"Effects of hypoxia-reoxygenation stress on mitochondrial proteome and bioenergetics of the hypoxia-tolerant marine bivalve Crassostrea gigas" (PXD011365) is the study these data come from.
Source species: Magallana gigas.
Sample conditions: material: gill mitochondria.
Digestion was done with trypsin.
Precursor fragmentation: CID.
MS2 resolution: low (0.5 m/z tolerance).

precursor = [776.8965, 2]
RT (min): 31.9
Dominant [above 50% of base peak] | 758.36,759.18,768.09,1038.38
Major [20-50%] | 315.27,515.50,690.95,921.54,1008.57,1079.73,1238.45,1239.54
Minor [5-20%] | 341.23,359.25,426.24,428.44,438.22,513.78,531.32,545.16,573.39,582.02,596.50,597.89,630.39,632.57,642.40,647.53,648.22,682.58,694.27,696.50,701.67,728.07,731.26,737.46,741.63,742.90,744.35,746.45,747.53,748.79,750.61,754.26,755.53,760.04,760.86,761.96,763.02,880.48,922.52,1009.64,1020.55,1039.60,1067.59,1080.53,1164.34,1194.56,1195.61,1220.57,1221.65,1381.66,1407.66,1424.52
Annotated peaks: 315.27 y3; 428.44 y4; 515.50 y5; 630.39 y6; 758.36 y7; 921.54 y8; 1008.57 y9; 1079.73 y10; 1194.56 y11; 597.89 y11^2; 647.53 y12^2; 690.95 y13^2; 741.63 y14^2; 359.25 b4; 545.16 b6; 1038.38 b10; 1238.45 b12; 531.32 y10-H2O^2; 341.23 b4-H2O; 1020.55 b10-H2O; 1220.57 b12-H2O; 1221.65 b12-NH3; 768.09 prec-H2O^2; 922.52 y8 isotope; 1009.64 y9 isotope; 1239.54 b12 isotope
Putative peptide: ATSVDASYKDSLPAK
Posterior probability: 0.99
Formula: C67H109N17O25
Bond coverage: 12 of 14
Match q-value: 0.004
Specificity: one end was not made by the enzyme
Residues whose order the peaks leave open: P13-K15